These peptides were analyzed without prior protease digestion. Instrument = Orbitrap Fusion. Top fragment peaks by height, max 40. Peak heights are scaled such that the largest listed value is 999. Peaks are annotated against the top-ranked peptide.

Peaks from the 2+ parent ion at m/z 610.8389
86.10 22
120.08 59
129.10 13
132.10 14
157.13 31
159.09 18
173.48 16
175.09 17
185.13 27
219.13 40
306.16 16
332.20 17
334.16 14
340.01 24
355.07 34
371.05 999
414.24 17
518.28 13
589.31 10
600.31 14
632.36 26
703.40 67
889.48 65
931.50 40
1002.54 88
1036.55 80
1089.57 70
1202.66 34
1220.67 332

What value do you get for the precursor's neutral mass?
Evaluating 2 × (m/z − 1.00728) gives 1219.663 Da.

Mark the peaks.
1220.67 (precursor), 1002.54 (b9), 1036.55 (y9), 1089.57 (b10), 703.40 (y7), 889.48 (y8), 120.08 (immonium F), 931.50 (b8), 219.13 (y2), 157.13 (a2), 185.13 (b2), 632.36 (y6), 86.10 (immonium L/I), 159.09 (immonium W), 332.20 (b3), 414.24 (internal-ADKV), 132.10 (y1), 518.28 (b4), 589.31 (b5)

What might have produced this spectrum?
ALFWADKVASL
Match confidence: 99%

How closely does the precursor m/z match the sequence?
Computed m/z 610.8373, giving +2.6 ppm error.

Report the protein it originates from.
Cell division cycle protein 16 homolog (CDC16, Q13042), residues 22 to 32.